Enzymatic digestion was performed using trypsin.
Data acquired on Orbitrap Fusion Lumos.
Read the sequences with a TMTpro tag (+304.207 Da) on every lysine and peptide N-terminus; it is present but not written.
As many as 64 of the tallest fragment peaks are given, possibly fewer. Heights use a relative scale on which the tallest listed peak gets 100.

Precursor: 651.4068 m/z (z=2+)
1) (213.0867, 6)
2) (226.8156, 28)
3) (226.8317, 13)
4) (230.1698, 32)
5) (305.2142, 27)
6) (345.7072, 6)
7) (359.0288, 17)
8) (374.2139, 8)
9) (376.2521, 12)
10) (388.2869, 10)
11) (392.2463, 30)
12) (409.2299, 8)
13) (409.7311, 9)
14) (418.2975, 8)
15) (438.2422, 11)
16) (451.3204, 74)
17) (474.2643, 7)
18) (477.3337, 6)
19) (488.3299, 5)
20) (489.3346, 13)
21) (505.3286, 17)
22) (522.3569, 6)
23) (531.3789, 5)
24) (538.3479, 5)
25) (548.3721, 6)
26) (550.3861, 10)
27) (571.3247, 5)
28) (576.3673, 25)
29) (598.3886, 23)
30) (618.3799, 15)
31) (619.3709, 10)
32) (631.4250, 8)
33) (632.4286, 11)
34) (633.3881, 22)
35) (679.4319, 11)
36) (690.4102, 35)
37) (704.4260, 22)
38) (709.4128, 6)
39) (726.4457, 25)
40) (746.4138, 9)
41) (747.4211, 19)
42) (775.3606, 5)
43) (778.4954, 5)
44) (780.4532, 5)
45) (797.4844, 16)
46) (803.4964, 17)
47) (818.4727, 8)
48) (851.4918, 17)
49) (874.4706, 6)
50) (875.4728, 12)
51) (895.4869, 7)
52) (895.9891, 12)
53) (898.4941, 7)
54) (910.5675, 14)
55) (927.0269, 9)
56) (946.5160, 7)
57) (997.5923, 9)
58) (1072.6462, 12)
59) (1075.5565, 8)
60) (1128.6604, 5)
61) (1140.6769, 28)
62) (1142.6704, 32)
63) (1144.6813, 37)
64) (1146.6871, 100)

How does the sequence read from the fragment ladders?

In neutral form, the 2+ precursor at m/z 651.4068 has a mass of 1300.799 Da.

Reading from the C-terminal end, the y series starts at water plus a proton (19.018):
y1 451.3204: +432.3026 = K(+304.21)
y2 598.3886: +147.0682 = F
y? 726.4457: +128.0571 = a mass that would fit Q, or A + G
y? 797.4844: +71.0387 = A
y? 910.5675: +113.0831 = L/I
From the end of the y ladder to the whole peptide (MH+): 391.24 = S with the terminal +304.21

b ladder as read from the N-terminus, with a proton (1.007) as the base:
b1 392.2463: +391.2390 = S with the terminal +304.21
b2 505.3286: +113.0823 = L/I
b3 576.3673: +71.0387 = A
b4 633.3881: +57.0208 = G
b5 704.4260: +71.0379 = A
b6 851.4918: +147.0658 = F
Step from the last b ion to MH+ less water: 432.30 = K(+304.21)

Peptide matched to the spectrum: SLAGAFK, computed mass 1300.800 Da. Note that the steps do not separate L from I.

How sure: 99%
Peak annotations: 451.3204 = y1, 392.2463 = b1, 305.2142 = tag ion, 576.3673 = b3, 726.4457 = y4, 598.3886 = y2, 704.4260 = b5, 633.3881 = b4, 851.4918 = b6, 505.3286 = b2, 797.4844 = y5, 910.5675 = y6, 709.4128 = y4-NH3, 548.3721 = a3, 477.3337 = a2, 780.4532 = y5-NH3